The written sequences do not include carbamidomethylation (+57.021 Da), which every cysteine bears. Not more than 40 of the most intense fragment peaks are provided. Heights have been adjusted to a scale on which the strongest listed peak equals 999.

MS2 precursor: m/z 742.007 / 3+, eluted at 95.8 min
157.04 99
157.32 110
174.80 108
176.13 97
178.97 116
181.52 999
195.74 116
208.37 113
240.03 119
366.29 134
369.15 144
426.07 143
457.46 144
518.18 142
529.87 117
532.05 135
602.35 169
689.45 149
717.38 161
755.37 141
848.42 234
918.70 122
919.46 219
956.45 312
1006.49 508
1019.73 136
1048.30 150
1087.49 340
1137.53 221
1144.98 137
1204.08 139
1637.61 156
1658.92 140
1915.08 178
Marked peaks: 602.35 y5; 717.38 y6 +D; 848.42 y7 +M; 919.46 y8 +A; 1006.49 y9 +S; 1137.53 y10 +M; 755.37 b7; 956.45 b9 +SN; 1087.49 b10 +M
ID: TPVAEAWSNMMSAMDELVNK
Reliability: 0.90
Molecular formula: C94H150N24O32S3; Calculated monoisotopic mass: 2223.0010 Da; Cleavages seen: 8 of 19; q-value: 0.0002; Protein: Uncharacterized protein (CHLRE_06g270800v5, A0A2K3DNB3); Location: 100-119; Stretches of unproven order: T1-W7, S8-N9, E16-K20

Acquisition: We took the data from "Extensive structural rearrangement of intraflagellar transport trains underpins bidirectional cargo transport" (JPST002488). Sample species: Chlamydomonas reinhardtii. The digestion used trypsin. The experiment used Orbitrap Eclipse as its mass spectrometer.